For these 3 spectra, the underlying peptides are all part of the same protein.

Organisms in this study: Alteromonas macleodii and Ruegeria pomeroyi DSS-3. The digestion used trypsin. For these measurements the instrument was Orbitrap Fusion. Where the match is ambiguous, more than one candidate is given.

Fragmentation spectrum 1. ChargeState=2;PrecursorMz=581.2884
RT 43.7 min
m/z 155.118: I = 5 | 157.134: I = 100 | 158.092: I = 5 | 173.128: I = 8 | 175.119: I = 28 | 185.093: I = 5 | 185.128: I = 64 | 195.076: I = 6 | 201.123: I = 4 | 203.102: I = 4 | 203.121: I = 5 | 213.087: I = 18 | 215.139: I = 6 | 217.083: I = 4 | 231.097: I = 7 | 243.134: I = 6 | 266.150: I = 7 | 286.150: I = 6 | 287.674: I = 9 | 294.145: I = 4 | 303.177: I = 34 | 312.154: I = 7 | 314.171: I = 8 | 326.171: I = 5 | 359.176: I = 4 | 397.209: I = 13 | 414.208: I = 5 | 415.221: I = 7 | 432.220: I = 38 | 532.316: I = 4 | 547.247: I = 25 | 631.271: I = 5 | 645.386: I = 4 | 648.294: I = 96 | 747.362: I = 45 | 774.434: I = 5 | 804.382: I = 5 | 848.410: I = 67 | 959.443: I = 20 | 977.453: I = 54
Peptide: ALETVTDEQR, probability 99%
Fragment matches: 175.119 [y1 +R], 303.177 [y2 +Q], 432.220 [y3 +E], 547.247 [y4 +D], 648.294 [y5 +T], 747.362 [y6 +V], 848.410 [y7 +T], 977.453 [y8 +E], 185.128 [b2 +AL], 314.171 [b3 +E], 415.221 [b4 +T], 158.092 [y1-17], 286.150 [y2-17], 414.208 [y3-18], 631.271 [y5-17], 959.443 [y8-18], 397.209 [b4-18], 157.134 [a2], 173.128 [internal-TV-28], 201.123 [internal-TV], 203.102 [internal-ET-28], 213.087 [internal-ET-18], 215.139 [internal-LE-28], 217.083 [internal-TD], 231.097 [internal-ET], 243.134 [internal-LE]

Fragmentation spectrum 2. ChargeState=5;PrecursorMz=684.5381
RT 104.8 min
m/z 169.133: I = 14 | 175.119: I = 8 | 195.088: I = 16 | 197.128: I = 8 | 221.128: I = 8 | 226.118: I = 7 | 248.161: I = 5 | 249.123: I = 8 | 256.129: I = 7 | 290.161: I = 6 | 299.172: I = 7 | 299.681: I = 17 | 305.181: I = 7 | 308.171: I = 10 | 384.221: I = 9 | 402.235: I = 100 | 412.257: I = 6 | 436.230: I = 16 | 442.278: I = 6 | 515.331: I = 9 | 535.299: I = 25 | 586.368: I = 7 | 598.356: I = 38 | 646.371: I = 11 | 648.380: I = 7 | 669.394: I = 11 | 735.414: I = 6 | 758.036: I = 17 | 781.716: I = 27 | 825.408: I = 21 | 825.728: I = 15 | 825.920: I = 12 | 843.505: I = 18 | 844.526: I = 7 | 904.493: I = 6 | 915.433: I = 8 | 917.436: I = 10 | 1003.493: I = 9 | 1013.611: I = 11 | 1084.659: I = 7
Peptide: HGIQVLSPQVGDRFDPQMHEAMFEAPVPGTK, probability 99%
Fragment matches: 248.161 [y2 +TK], 305.181 [y3 +G], 402.235 [y4 +P], 598.356 [y6 +PV], 299.681 [y6^2], 669.394 [y7 +A], 195.088 [b2 +HG], 308.171 [b3 +I], 436.230 [b4 +Q], 535.299 [b5 +V], 648.380 [b6 +L], 735.414 [b7 +S], 1003.493 [b18^2], 758.036 [b20^3 +HE], 781.716 [b21^3 +A], 917.436 [b24^3 +MFE], 384.221 [y4-18], 290.161 [b3-18], 169.133 [internal-PV-28], 197.128 [internal-PV], 226.118 [internal-PQ], 256.129 [internal-PGT], 299.172 [internal-GIQ]

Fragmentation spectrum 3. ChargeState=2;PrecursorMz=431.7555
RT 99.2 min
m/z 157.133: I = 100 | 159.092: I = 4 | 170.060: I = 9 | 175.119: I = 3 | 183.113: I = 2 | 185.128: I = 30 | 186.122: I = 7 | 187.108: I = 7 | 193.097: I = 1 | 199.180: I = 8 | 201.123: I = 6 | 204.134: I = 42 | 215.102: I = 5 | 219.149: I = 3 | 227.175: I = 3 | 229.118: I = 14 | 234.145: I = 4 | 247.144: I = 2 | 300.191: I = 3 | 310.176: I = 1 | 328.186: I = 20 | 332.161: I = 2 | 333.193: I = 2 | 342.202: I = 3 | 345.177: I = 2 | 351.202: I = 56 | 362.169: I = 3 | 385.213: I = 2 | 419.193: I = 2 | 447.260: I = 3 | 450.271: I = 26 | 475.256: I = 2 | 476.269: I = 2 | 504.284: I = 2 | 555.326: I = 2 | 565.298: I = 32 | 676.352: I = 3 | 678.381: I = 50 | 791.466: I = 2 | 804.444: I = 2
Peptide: ALLDVFGK, probability 99%
Fragment matches: 204.134 [y2 +GK], 351.202 [y3 +F], 450.271 [y4 +V], 565.298 [y5 +D], 678.381 [y6 +L], 791.466 [y7 +L], 185.128 [b2 +AL], 186.122 [y2-18], 187.108 [y2-17], 333.193 [y3-18], 157.133 [a2], 199.180 [internal-LL-28], 201.123 [internal-LD-28], 215.102 [internal-DV], 219.149 [internal-VF-28], 227.175 [internal-LL], 229.118 [internal-LD], 247.144 [internal-VF], 328.186 [internal-LDV], 342.202 [internal-LLD], 362.169 [internal-DVF], 419.193 [internal-DVFG], 475.256 [internal-LDVF]

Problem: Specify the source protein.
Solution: Protein GrpE (grpE, Q5LWF4, Ruegeria pomeroyi).

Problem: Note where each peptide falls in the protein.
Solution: ALETVTDEQR (92-101), ALLDVFGK (117-124), HGIQVLSPQVGDRFDPQMHEAMFEAPVPGTK (125-155).

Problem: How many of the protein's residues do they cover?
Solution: Together they cover 49 out of 187 residues (26%).